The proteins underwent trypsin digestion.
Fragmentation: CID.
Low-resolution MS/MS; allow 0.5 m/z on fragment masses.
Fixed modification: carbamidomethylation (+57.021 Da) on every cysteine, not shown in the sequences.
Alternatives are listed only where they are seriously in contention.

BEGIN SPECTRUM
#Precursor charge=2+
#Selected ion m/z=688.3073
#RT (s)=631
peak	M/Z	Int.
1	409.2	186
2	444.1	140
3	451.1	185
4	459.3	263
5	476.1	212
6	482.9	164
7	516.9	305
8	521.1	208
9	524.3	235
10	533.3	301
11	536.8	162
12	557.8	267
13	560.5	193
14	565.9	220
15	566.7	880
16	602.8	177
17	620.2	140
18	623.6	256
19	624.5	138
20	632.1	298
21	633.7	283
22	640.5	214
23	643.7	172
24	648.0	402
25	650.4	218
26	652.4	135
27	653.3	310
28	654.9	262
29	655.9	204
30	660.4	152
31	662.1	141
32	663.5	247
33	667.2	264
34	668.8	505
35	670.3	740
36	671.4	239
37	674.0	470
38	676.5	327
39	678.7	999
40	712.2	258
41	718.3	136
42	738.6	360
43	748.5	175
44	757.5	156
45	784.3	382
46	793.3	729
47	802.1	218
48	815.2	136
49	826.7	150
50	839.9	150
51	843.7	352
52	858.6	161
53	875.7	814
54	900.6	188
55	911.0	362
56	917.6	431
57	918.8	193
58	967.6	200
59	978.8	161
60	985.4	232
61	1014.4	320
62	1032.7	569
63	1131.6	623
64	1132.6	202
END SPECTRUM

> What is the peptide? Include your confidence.
IMVDCSHGNSQK
Chance of being right: 99%

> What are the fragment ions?
| m/z | ion |
|---|---|
| 459.3 | b4 |
| 516.9 | y9++ |
| 533.3 | y5 |
| 566.7 | y10++ |
| 632.1 | y11++ |
| 652.4 | y6-H2O |
| 670.3 | y6 |
| 671.4 | y6 M+1 |
| 757.5 | y7 |
| 917.6 | y8 |
| 918.8 | y8 M+1 |
| 1014.4 | b9 |
| 1032.7 | y9 |
| 1131.6 | y10 |
| 1132.6 | y10 M+1 |